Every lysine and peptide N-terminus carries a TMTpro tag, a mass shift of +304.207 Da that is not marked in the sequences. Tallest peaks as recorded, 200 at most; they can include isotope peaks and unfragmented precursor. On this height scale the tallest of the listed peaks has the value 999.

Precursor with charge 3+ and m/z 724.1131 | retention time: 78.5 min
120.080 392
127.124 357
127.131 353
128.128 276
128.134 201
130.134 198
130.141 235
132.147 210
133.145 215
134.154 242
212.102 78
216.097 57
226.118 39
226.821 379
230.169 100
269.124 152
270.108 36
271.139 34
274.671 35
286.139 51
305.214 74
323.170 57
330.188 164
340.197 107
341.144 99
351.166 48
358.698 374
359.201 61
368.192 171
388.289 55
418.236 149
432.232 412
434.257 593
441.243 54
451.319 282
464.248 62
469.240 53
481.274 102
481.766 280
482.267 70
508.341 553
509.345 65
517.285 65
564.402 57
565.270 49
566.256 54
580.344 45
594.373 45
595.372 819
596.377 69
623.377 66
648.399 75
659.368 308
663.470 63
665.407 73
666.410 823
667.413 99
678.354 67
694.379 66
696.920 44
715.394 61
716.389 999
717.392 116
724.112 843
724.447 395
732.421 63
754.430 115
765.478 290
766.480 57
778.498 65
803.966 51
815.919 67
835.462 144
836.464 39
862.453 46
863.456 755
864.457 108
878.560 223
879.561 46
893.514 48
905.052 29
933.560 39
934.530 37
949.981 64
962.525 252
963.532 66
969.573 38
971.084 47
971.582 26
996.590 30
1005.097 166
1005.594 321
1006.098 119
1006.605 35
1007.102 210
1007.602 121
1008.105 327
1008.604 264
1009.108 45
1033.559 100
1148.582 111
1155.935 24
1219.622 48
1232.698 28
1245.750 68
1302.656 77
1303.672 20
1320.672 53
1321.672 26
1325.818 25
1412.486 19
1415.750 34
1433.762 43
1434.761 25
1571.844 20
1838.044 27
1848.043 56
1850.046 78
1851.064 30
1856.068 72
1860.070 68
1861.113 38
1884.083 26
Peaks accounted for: [(451.32, "y1"), (564.40, "y2"), (663.47, "y3"), (778.50, "y4"), (893.51, "y5"), (1325.82, "y6"), (905.05, "y10++"), (732.42, "b4"), (696.92, "b7++"), (754.43, "b8++"), (803.97, "b9++"), (715.39, "b4-NH3"), (724.11, "precursor+++"), (305.21, "intact tag"), (127.12, "reporter ion"), (127.13, "reporter ion"), (128.13, "reporter ion"), (128.13, "reporter ion"), (130.13, "reporter ion"), (130.14, "reporter ion"), (132.15, "reporter ion"), (133.15, "reporter ion"), (134.15, "reporter ion"), (724.45, "precursor+++ iso1")]
Best hit: GLEQIKDDVLK (0.90)
Modified residues: only the fixed ones | Formula: C79[13C]21H171N17[15N]6O28 | Monoisotopic mass: 2169.3191 Da | Share of listed intensity explained: 25% | Backbone bonds with an ion: 8 of 10 | Protein: Nicotinate-nucleotide adenylyltransferase (Bd2547, Q6MK64) | Protein positions: 266-276 | Protein's organism: Bdellovibrio bacteriovorus | Observed mass: 2169.317 Da | Order not fixed by the main ion series: L2-Q4
Further peaks fit a co-eluting peptide: EPQGFVADATINTPNGVLVASGK, charge 4, m/z 724.15; its peaks: y2 508.34, y3 595.37, b3 659.37, y4 666.41, b4 716.39, y5 765.48, b5 863.46, y6 878.56, b6 962.53, b7 1033.56, b8 1148.58, b9 1219.62, y10 1245.75, b10 1320.67, b11 1433.76

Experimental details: The biological source of the sample is Bdellovibrio bacteriovorus HD100. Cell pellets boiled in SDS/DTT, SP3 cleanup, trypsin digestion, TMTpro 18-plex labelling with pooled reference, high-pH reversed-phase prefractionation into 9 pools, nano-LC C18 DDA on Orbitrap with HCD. Sample details: strain: HD100 and K-12 MG1655; material: cell pellet; genotype: wild type; medium: Ca/HEPES buffer. Proteins were subjected to digestion with trypsin. The instrument used was Orbitrap Fusion Lumos.